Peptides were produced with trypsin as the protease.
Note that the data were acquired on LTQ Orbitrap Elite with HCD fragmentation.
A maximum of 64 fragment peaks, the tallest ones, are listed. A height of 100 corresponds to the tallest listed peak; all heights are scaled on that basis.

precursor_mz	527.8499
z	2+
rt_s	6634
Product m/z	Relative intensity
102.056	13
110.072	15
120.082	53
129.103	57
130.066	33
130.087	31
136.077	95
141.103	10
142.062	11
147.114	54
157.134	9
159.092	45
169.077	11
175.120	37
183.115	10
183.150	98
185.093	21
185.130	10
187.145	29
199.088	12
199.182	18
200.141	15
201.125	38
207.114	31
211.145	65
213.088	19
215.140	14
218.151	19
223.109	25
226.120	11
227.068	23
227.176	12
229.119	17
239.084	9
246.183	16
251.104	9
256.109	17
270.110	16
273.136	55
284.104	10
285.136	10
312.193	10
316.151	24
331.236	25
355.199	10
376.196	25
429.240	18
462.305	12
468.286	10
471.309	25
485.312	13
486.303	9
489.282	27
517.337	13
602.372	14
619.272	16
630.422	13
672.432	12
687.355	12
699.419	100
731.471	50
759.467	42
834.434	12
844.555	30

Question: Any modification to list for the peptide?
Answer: No, there is none to report.

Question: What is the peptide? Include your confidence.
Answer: LPLTLSAIVK [99%]

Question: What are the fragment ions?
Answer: 147.114: y1, 246.183: y2, 517.337: y5, 630.422: y6, 731.471: y7, 844.555: y8, 471.309: y9^2+, 211.145: b2, 129.103: y1-H2O, 130.087: y1-NH3, 462.305: y9-H2O^2+, 183.150: a2, 312.193: internal-PLT

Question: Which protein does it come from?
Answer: Vacuolar protein 14 C-terminal Fig4-binding domain-containing protein (CAALFM_CR08430WA, Q5A352), residues 522 to 531.

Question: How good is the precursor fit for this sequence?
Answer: The error is +5.2 ppm, given a calculated m/z of 527.8472.

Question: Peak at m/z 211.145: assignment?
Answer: m/z 211.145 corresponds to b2, i.e. the first 2 residues (LP), charge 1+.

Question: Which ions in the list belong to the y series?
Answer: y1, y2, y5, y6, y7, y8 and y9.